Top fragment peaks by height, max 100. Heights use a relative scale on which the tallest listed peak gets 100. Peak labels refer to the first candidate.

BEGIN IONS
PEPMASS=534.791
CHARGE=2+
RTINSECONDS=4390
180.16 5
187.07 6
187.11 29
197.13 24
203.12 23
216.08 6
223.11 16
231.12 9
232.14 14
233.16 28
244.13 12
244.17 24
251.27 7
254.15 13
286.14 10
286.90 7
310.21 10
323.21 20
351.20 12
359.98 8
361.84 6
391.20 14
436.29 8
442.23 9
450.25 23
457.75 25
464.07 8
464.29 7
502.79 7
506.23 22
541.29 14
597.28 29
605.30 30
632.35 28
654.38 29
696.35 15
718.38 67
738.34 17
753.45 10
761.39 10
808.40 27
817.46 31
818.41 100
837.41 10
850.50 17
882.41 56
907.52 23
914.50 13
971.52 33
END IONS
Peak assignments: y2 244.17; int. GPV 254.15; int. PVL 310.21; a4 323.21; b4 351.20; y3 391.20; y4-64 442.23; y8^2+ 457.75; b5 464.29; y4 506.23; y5-64 541.29; y5 605.30; y6-64 654.38; y6 718.38; y7-64 753.45; y8-64 850.50; y9-64 907.52; y8 914.50; y9 971.52
Possible peptides:
  PGPVLVDM(+15.99)PK (99%)
PTMs: oxidation on M8
Elemental formula: C48H81N11O14S
Calculated monoisotopic mass: 1067.5685 Da
Explained intensity: 40%
Bond coverage: 7 of 9
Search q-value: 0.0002
Source protein: Acetolactate synthase (ilvB, Q8KER5)
Location: 158-167
Precursor neutral mass: 1067.567 Da
Order not shown by the fragments: P3-V4, P9-K10

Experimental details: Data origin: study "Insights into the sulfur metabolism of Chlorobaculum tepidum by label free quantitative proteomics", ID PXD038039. Derived from Chlorobaculum tepidum TLS. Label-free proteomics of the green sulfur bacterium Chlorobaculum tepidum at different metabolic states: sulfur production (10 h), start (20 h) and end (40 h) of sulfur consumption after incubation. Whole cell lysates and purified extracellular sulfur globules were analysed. Conditions of this sample: material: whole cell lysate; time: 20 hours post incubation. Protease: trypsin. Frag. method: HCD.